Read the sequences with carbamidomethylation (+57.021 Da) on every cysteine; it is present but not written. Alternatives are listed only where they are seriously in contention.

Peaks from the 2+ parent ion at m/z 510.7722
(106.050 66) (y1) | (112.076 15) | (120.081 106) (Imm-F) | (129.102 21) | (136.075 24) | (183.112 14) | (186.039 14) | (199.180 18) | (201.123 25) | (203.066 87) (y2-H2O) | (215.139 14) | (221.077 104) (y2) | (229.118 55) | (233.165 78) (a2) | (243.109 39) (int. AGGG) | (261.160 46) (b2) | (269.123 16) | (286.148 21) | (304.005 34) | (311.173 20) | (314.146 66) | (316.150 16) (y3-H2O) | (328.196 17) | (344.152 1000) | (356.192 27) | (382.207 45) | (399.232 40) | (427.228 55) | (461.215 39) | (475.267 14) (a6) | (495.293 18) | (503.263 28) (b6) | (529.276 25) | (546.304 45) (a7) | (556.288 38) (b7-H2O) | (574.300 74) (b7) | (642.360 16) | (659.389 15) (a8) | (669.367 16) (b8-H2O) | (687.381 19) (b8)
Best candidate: FLAGGGAIIDS
Probability: 99%
Chemical formula: C46H73N11O15; Mass error: +1.1 ppm; Share of listed intensity explained: 33%; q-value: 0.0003; Stretches of unproven order: F1-L2, A3-G6

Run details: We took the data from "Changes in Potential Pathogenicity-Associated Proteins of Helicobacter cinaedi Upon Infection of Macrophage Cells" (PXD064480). This one is from Helicobacter cinaedi CCUG 18818 = ATCC BAA-847. Sample conditions: strain: ATCC BAA-847. Protease: trypsin. MS used: Q Exactive HF.